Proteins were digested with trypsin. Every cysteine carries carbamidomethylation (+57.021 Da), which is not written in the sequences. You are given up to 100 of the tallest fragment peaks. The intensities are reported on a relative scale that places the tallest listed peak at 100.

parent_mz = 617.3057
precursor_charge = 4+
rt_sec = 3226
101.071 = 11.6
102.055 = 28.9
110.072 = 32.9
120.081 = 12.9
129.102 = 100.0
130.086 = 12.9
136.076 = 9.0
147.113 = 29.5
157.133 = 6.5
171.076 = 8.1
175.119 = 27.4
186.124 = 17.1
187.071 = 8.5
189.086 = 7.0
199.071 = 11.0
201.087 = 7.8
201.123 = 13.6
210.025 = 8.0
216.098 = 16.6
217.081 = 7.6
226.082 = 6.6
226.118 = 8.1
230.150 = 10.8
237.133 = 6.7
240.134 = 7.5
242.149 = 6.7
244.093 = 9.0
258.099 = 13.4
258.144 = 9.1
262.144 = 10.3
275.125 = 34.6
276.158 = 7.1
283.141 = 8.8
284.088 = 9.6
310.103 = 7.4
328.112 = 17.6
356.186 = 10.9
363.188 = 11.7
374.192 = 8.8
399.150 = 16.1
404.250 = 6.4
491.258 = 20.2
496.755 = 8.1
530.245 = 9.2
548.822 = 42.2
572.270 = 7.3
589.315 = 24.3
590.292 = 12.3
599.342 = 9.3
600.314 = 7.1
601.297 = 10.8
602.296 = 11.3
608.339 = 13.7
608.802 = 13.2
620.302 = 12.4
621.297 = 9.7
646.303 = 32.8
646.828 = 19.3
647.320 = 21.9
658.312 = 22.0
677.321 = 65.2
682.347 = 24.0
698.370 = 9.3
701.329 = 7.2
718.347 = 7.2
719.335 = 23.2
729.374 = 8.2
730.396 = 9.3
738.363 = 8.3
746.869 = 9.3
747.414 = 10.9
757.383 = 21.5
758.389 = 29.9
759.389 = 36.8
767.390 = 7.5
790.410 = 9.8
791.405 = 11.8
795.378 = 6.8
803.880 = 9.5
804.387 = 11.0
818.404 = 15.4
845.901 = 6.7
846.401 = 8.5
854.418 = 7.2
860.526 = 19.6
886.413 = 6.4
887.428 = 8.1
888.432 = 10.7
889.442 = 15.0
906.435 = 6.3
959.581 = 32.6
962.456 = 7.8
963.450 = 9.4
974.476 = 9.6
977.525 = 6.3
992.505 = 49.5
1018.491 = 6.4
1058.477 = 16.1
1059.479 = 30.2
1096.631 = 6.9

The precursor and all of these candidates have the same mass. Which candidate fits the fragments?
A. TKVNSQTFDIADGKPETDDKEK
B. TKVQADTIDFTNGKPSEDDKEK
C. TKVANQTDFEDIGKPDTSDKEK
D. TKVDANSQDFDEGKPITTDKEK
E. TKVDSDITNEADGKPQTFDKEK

Answer: E
Count of matched b and y ions: 8 for A, 5 for B, 5 for C, 6 for D and 16 for E.

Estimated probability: 0.99
Interpreted peaks:
immonium Q	101.071
immonium E	102.055
immonium F	120.081
y_1-H2O	129.102
y_1-NH3	130.086
y_1	147.113
b_2	230.150
internal-ADG	244.093
y_2-H2O	258.144
y_2	276.158
y_3	404.250
y_8 2+	496.755
y_10 2+	589.315
b_6	646.303
y_11 2+	646.828
y_12 2+	682.347
y_13-NH3 2+	738.363
y_13 2+	746.869
b_7	759.389
y_6	767.390
y_14-NH3 2+	795.378
y_14 2+	803.880
y_14 2+ 13C	804.387
y_15-NH3 2+	845.901
y_15-NH3 2+ 13C	846.401
y_15 2+	854.418
b_9	974.476
y_8	992.505
Probable second peptide in the scan: LRSEDGVEGDLGETQSR, charge 3, m/z 616.63; its peaks: y_1 175.119, y_4 491.258, b_5 601.297, y_5 620.302, b_6 658.312, y_6 677.321, b_7 757.383, y_7 790.410, y_9 962.456, b_10 1058.477